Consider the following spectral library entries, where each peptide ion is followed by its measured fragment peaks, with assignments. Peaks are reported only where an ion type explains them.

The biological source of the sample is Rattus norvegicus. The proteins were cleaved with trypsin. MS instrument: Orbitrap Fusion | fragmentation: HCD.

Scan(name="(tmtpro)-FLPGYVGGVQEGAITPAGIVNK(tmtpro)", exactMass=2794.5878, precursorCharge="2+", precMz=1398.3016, mz_values=np.array([226.119, 305.214, 318.145, 339.203, 417.213, 424.288, 451.320, 452.283, 531.256, 537.372, 565.366, 664.431, 719.441, 777.515, 834.537, 854.509, 882.504, 905.575, 981.573, 1002.627, 1038.593, 1095.615, 1103.674, 1194.684, 1216.758, 1344.817]), intensity_values=np.array([3, 20, 7, 4, 4, 21, 27, 84, 3, 14, 100, 25, 9, 5, 15, 12, 19, 3, 13, 39, 4, 6, 14, 6, 3, 5]), ann=["internal PAG", "tag ion", "internal PGY", "internal PAGI", "internal PGYV", "a(1)", "y(1)", "b(1)", "internal PGYVGG", "a(2)", "b(2)", "y(3)", "b(4)", "y(4)", "y(5)", "a(5)", "b(5)", "y(6)", "b(6)", "y(7)", "b(7)", "b(8)", "y(8)", "b(9)", "y(9)", "y(11)"])
Posterior probability: 0.99